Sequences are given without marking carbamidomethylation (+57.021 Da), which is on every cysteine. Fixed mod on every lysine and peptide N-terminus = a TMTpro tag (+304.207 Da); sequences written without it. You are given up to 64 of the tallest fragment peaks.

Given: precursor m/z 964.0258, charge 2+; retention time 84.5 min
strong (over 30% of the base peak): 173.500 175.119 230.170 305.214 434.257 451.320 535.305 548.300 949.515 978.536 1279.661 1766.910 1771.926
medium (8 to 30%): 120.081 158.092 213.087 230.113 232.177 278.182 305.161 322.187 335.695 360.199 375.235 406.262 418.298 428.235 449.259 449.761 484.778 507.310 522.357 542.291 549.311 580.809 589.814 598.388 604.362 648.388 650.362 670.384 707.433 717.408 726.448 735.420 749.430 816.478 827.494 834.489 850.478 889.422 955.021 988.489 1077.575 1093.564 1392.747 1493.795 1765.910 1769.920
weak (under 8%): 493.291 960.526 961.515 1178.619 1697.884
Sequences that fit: {"ETISVDQTVTQVFR": "very strong, 99%"}
Intensity explained: 50%
Bond coverage: 12 of 13
Source protein: GATOR1 complex protein DEPDC5 (Depdc5, A0A8I5YBC5)
Position in protein: 65-78
Stretches of unproven order: Q11-V12
Annotated peaks: 175.119 y1 | 322.187 y2 | 549.311 y4 | 650.362 y5 | 749.430 y6 | 850.478 y7 | 978.536 y8 | 1093.564 y9 | 1279.661 y11 | 1392.747 y12 | 1493.795 y13 | 434.257 b1 | 535.305 b2 | 648.388 b3 | 735.420 b4 | 834.489 b5 | 949.515 b6 | 1077.575 b7 | 1178.619 b8 | 158.092 y1-NH3 | 305.161 y2-NH3 | 960.526 y8-H2O | 961.515 y8-NH3 | 717.408 b4-H2O | 816.478 b5-H2O | 406.262 a1 | 507.310 a2 | 955.021 precursor-H2O(2+) | 230.113 int. QT | 120.081 imm. F | 305.214 tag ion
Likely interfering peptide: GADPEDVITGAFK [z=2] - 451.320 y1 | 548.300 b3 | 598.388 y2 | 726.448 y4 | 827.494 y5 | 889.422 b6 | 988.489 b7

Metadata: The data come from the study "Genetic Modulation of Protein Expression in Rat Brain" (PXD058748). Organism of origin: Rattus norvegicus. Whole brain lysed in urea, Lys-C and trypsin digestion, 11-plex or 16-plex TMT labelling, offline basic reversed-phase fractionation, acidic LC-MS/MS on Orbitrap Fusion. Digestion was done with trypsin. The spectra come from Orbitrap Fusion, and fragmentation was by HCD.